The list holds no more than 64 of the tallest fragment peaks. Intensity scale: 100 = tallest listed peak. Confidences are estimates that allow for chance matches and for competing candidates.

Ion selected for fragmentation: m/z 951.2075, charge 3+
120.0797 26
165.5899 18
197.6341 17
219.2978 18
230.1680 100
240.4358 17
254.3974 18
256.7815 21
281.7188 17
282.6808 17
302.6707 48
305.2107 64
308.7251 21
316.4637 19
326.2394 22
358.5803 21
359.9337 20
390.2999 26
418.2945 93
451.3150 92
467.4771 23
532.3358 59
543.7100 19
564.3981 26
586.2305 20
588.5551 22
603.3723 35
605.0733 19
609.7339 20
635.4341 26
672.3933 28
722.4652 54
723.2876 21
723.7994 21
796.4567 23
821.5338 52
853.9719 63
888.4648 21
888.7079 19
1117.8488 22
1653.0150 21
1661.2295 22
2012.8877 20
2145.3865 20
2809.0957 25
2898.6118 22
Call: [TMTpro]-INAS[Phospho]TDSLAK[TMTpro]DLIVSALK[TMTpro]
Confidence in the match: 65%
Runners-up: [TMTpro]-INAST[Phospho]DSLAK[TMTpro]DLIVSALK[TMTpro] (confidence 25%); [TMTpro]-INASTDS[Phospho]LAK[TMTpro]DLIVSALK[TMTpro] (confidence 5%)
Species: Homo sapiens | Observed mass: 2850.601 Da
What each peak is, taking the likeliest candidate: 451.3150: y1, 564.3981: y2, 635.4341: y3, 722.4652: y4, 821.5338: y5, 418.2945: b1, 532.3358: b2, 603.3723: b3, 672.3933: b4-H3PO4, 888.4648: b6-H3PO4, 796.4567: b10-H3PO4++, 853.9719: b11-H3PO4++, 390.2999: a1, 326.2394: int. LIV, 305.2107: cleaved tag

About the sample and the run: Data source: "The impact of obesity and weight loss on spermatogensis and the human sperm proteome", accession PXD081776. Derived from Homo sapiens. Enzymatic digestion was performed using trypsin. Acquisition details: instrument Q Exactive, fragmentation HCD.